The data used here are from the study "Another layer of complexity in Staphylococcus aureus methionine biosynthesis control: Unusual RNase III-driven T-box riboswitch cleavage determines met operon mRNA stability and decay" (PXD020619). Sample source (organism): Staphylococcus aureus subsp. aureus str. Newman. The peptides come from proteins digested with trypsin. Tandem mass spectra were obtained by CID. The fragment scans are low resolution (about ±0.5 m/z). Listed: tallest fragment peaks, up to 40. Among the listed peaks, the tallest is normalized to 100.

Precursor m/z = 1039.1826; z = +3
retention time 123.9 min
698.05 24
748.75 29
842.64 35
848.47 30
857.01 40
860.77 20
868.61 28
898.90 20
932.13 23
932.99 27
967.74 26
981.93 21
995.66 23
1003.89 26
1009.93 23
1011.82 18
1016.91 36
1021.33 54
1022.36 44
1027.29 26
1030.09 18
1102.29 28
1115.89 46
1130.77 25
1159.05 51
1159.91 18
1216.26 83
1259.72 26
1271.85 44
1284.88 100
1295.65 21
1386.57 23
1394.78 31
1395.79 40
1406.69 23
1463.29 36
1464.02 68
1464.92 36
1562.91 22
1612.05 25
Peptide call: ATFDIHNSPLSEAAVVGFEYGYNVENK(+8)K(+8) [0.90]
Modified residues: a heavy SILAC label on K27 and a heavy SILAC label on K28; Monoisotopic mass: 3114.5269 Da; Mass error: -0.3 ppm; Matched intensity: 46%; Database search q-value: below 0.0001; From protein: 2-oxoglutarate dehydrogenase E1 component (odhA, A6QGW6); Location: 648-675; Species: Staphylococcus aureus; Measured neutral mass: 3114.526 Da
Peak annotations: 857.01 y23+++ | 868.61 b8-H2O | 932.99 y25+++ | 967.74 y8 | 1115.89 y20++ | 1130.77 y9 | 1159.05 y21++ | 1216.26 y22++ | 1259.72 y10 | 1284.88 y23++ | 1295.65 b12-NH3 | 1406.69 y11 | 1464.02 y12 | 1464.92 y12 isotope | 1562.91 y13